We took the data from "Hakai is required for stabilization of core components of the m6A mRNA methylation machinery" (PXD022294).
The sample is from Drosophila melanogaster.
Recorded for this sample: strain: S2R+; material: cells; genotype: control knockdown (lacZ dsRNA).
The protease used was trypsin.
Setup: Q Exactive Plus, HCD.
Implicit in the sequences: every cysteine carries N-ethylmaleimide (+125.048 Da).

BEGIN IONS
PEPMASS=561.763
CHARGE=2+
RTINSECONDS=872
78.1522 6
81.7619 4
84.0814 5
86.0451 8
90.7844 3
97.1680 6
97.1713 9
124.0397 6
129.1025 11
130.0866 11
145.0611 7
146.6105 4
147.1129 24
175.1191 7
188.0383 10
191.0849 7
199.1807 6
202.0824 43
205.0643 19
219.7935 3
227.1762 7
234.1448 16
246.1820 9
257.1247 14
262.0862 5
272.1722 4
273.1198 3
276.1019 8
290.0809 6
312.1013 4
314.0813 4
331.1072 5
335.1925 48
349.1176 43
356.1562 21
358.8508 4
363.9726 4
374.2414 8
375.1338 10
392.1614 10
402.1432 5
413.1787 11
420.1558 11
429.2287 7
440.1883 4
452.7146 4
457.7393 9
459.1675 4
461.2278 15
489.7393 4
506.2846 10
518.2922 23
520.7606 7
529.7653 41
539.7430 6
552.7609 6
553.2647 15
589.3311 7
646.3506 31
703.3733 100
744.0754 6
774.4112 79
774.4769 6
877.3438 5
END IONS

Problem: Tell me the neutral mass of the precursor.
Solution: The neutral mass is 1121.511 Da, from (m/z − 1.00728) × 2.

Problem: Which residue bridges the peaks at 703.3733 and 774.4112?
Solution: Taking the difference yields 71.0379, in agreement with alanine (A), residue mass 71.0371.

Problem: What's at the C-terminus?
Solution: K, lysine.

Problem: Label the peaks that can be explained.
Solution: K-NH3 immonium at 84.0814, y1-H2O at 129.1025, y1-NH3 at 130.0866, b2 at 145.0611, y1 at 147.1129, b3 at 202.0824, GM(ox) internal at 205.0643, y2 at 246.1820, AGGA internal at 257.1247, GGM(ox) internal at 262.0862, GAGS internal at 273.1198, GM(ox)A internal at 276.1019, b4-H2O at 331.1072, b4 at 349.1176, b5-CH4SO at 356.1562, y4 at 374.2414, a5 at 392.1614, b5-H2O at 402.1432, b6-CH4SO at 413.1787, b5 at 420.1558, y11-CH4SO^2 at 429.2287, y11-NH3^2 at 452.7146, y12-CH4SO^2 at 457.7393, b6-H2O at 459.1675, y11^2 at 461.2278, y12^2 at 489.7393, y6 at 518.2922, parent-CH4SO^2 at 529.7653, parent-H2O^2 at 552.7609, y7 at 589.3311, y8 at 646.3506, y9 at 703.3733, y10 at 774.4112, b12 at 877.3438

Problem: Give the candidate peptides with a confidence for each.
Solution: SGGM(ox)AGGAGSGAVK (0.99)

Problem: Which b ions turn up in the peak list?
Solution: b2, b3, b4, b5 and b12.

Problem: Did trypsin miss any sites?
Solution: Zero missed sites.

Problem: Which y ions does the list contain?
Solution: y1, y2, y4, y6, y7, y8, y9, y10, y11 and y12.

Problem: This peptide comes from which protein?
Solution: Uncharacterized protein DmX (Rbcn-3A, Q24593), residues 1859 to 1872.